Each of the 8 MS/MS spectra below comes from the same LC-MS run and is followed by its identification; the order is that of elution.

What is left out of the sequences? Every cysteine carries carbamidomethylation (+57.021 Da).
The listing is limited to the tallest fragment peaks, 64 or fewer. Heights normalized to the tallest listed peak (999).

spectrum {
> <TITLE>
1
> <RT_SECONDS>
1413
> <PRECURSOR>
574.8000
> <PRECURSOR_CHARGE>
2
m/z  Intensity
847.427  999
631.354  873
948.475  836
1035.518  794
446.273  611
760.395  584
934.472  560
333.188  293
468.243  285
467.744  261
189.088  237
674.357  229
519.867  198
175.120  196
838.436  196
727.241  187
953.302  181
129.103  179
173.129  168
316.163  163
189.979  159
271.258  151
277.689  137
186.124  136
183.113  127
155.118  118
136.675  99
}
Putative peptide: LSTSENALTGR (99%)
Ions assigned:
| m/z | ion |
|---|---|
| 173.129 | a2+ |
| 175.120 | y1+ |
| 183.113 | b2-H2O+ |
| 189.088 | internal-ST |
| 316.163 | y3-NH3+ |
| 333.188 | y3+ |
| 446.273 | y4+ |
| 631.354 | y6+ |
| 760.395 | y7+ |
| 847.427 | y8+ |
| 948.475 | y9+ |

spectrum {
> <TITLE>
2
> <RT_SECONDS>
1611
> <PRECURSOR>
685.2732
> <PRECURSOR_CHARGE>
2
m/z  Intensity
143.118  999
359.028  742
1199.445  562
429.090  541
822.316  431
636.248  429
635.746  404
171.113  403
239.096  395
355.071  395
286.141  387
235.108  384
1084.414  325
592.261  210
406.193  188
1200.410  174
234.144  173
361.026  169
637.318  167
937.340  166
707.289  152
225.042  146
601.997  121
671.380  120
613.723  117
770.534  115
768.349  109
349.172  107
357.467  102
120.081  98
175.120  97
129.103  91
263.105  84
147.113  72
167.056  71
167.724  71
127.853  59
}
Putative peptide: GLDFDDDGEGN[+0.9840]SK (99%)
Ions assigned:
| m/z | ion |
|---|---|
| 120.081 | Imm-F |
| 129.103 | y1-H2O+ |
| 143.118 | a2+ |
| 147.113 | y1+ |
| 171.113 | b2+ |
| 234.144 | y2+ |
| 235.108 | internal-DF-CO |
| 263.105 | internal-DF |
| 286.141 | b3+ |
| 349.172 | y3+ |
| 406.193 | y4+ |
| 592.261 | y6+ |
| 707.289 | y7+ |
| 822.316 | y8+ |
| 937.340 | y9+ |
| 1084.414 | y10+ |
| 1199.445 | y11+ |

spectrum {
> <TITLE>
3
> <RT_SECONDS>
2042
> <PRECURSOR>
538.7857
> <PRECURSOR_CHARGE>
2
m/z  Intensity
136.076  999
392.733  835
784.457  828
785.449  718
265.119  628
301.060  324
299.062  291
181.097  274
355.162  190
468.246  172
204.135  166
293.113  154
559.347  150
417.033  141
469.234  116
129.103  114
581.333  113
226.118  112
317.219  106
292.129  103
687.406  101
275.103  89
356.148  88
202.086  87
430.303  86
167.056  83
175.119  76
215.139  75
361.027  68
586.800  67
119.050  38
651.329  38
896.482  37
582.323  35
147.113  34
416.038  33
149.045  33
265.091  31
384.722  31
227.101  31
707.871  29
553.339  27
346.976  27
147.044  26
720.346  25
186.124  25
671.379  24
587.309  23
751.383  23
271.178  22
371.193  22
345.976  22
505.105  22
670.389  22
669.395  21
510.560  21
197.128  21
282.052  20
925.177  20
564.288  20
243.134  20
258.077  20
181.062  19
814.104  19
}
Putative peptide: YQ[+0.9840]PQELLGK (98%)
Ions assigned:
| m/z | ion |
|---|---|
| 129.103 | y1-H2O+ |
| 136.076 | Imm-Y |
| 147.113 | y1+ |
| 186.124 | y2-H2O+ |
| 204.135 | y2+ |
| 215.139 | internal-EL-CO |
| 226.118 | internal-PQ |
| 227.101 | internal-Q[+0.9840]P |
| 243.134 | internal-EL |
| 265.119 | a2+ |
| 275.103 | b2-H2O+ |
| 293.113 | b2+ |
| 317.219 | y3+ |
| 355.162 | internal-Q[+0.9840]PQ |
| 371.193 | internal-QEL |
| 392.733 | y7++ |
| 430.303 | y4+ |
| 468.246 | internal-PQEL |
| 559.347 | y5+ |
| 581.333 | internal-PQELL |
| 669.395 | y6-H2O+ |
| 687.406 | y6+ |
| 784.457 | y7+ |
| 896.482 | y8-NH3+ |

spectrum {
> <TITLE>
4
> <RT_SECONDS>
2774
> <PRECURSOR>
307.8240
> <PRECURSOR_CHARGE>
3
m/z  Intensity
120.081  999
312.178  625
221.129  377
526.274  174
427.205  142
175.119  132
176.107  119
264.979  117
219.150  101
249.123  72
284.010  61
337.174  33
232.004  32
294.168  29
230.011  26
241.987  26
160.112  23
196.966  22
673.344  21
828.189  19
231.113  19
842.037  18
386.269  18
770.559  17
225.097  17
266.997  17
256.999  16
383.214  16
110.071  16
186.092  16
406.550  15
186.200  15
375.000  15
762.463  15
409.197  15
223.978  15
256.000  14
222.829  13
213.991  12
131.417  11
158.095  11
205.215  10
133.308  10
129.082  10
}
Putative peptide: FTFVDHR (99%)
Ions assigned:
| m/z | ion |
|---|---|
| 110.071 | Imm-H |
| 120.081 | Imm-F |
| 158.095 | y1-NH3+ |
| 175.119 | y1+ |
| 221.129 | a2+ |
| 231.113 | b2-H2O+ |
| 249.123 | b2+ |
| 294.168 | y2-H2O+ |
| 312.178 | y2+ |
| 337.174 | y5++ |
| 409.197 | y3-H2O+ |
| 427.205 | y3+ |
| 526.274 | y4+ |
| 673.344 | y5+ |

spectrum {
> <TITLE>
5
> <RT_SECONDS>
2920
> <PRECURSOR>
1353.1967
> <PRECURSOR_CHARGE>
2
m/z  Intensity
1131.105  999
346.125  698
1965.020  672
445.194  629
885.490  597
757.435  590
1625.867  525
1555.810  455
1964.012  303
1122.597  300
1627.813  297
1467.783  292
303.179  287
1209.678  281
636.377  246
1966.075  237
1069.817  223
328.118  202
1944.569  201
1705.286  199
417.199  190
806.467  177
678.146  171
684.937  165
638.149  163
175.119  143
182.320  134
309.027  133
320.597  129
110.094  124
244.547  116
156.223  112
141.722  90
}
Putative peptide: [+42.0106]-TSDVPSLGPAIASGNSGPGIQGGGAIVQR (90%)
Ions assigned:
| m/z | ion |
|---|---|
| 175.119 | y1+ |
| 303.179 | y2+ |
| 328.118 | b3-H2O+ |
| 346.125 | b3+ |
| 417.199 | a4+ |
| 445.194 | b4+ |
| 757.435 | y8+ |
| 885.490 | y9+ |
| 1122.597 | y25-NH3++ |
| 1131.105 | y25++ |
| 1209.678 | y13+ |
| 1467.783 | y16+ |
| 1964.012 | y22+ |
| 1965.020 | y22+ M+1 |

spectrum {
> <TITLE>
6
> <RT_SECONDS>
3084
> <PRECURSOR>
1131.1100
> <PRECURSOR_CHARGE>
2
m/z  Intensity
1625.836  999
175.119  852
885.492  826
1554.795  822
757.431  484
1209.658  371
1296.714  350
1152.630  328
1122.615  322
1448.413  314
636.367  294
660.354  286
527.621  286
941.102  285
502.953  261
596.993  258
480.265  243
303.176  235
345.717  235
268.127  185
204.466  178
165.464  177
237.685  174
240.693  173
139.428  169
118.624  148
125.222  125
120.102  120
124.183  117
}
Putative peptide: PSLGPAIASGNSGPGIQGGGAIVQR (90%)
Ions assigned:
| m/z | ion |
|---|---|
| 175.119 | y1+ |
| 303.176 | y2+ |
| 636.367 | b7+ |
| 757.431 | y8+ |
| 885.492 | y9+ |
| 1152.630 | y12+ |
| 1209.658 | y13+ |
| 1296.714 | y14+ |
| 1554.795 | y17+ |
| 1625.836 | y18+ |

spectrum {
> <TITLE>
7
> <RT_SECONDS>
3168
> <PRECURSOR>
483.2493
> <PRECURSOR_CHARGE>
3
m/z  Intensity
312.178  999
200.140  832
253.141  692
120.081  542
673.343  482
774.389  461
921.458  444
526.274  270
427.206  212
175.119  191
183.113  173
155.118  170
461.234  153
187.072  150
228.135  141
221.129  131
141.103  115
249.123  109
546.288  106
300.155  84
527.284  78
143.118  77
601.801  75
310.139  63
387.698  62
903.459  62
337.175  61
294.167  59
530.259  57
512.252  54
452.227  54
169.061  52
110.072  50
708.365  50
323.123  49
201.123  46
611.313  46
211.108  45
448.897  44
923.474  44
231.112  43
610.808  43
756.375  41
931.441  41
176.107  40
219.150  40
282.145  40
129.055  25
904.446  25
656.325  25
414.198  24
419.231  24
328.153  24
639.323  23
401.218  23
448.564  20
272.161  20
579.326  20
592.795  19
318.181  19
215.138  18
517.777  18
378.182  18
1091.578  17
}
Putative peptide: NIEGIFTFVDHR (99%)
Ions assigned:
| m/z | ion |
|---|---|
| 110.072 | Imm-H |
| 120.081 | Imm-F |
| 169.061 | internal-EG-H2O |
| 175.119 | y1+ |
| 187.072 | internal-EG |
| 200.140 | a2+ |
| 211.108 | b2-NH3+ |
| 221.129 | internal-FT-CO |
| 228.135 | b2+ |
| 231.112 | internal-FT-H2O |
| 249.123 | internal-FT |
| 282.145 | internal-IEG-H2O |
| 294.167 | y2-H2O+ |
| 300.155 | internal-IEG |
| 312.178 | y2+ |
| 318.181 | internal-GIF |
| 337.175 | y5++ |
| 387.698 | y6++ |
| 414.198 | b4+ |
| 419.231 | internal-GIFT |
| 427.206 | y3+ |
| 452.227 | y7-H2O++ |
| 461.234 | y7++ |
| 517.777 | y8++ |
| 526.274 | y4+ |
| 527.284 | b5+ |
| 546.288 | y9++ |
| 601.801 | y10-H2O++ |
| 610.808 | y10++ |
| 611.313 | y10++ M+1 |
| 673.343 | y5+ |
| 756.375 | y6-H2O+ |
| 774.389 | y6+ |
| 921.458 | y7+ |

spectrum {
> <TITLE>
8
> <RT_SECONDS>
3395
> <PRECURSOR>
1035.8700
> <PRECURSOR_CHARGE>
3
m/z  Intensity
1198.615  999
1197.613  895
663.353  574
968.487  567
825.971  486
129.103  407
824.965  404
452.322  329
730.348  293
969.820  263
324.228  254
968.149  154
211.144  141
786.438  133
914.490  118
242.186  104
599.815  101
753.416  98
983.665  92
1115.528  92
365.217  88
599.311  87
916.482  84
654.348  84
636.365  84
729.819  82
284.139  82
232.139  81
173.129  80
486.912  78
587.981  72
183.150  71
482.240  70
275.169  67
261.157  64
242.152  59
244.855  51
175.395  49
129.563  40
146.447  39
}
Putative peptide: EEASINLNAINKCPLLKPWALTFSYGR (90%)
Ions assigned:
| m/z | ion |
|---|---|
| 232.139 | y2+ |
| 324.228 | internal-PLL |
| 452.322 | internal-PLLK |
| 482.240 | y4+ |
| 599.311 | y10++ |
| 599.815 | y10++ M+1 |
| 654.348 | y11-H2O++ |
| 663.353 | y11++ |
| 730.348 | y6+ |
| 824.965 | y14++ |
| 914.490 | y8+ |
| 1197.613 | y10+ |
| 1198.615 | y10+ M+1 |

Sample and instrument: Organism: Homo sapiens. The fragments were produced by HCD.